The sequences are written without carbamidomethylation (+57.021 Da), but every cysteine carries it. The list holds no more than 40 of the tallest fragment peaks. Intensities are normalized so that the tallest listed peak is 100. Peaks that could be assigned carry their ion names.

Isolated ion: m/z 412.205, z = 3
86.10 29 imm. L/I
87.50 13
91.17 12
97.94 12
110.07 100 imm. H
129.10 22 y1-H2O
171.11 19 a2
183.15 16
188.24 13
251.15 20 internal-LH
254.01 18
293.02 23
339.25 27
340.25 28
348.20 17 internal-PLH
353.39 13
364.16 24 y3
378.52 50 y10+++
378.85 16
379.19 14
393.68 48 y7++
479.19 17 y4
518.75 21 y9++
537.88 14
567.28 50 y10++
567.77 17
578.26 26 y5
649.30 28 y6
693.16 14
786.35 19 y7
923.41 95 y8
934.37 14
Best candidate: TPLHHAVDCGK, 99%
Modified residues: only the fixed ones; Formula: C52H83N17O16S; Monoisotopic mass: 1233.5924 Da; Explained intensity: 69%; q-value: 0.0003; Protein match: Myotrophin (NEMVEDRAFT_v1g242297, A7S233)

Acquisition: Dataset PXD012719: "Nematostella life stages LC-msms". Sample source (organism): Nematostella vectensis. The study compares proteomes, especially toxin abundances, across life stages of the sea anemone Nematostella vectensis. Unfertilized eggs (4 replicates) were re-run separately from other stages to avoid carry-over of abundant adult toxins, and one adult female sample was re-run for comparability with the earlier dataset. Enzymatic digestion was performed using trypsin. The experiment used Q Exactive as its mass spectrometer. These are deconvoluted peaks, so an ion of higher charge, the precursor included, can appear at its 1+ m/z.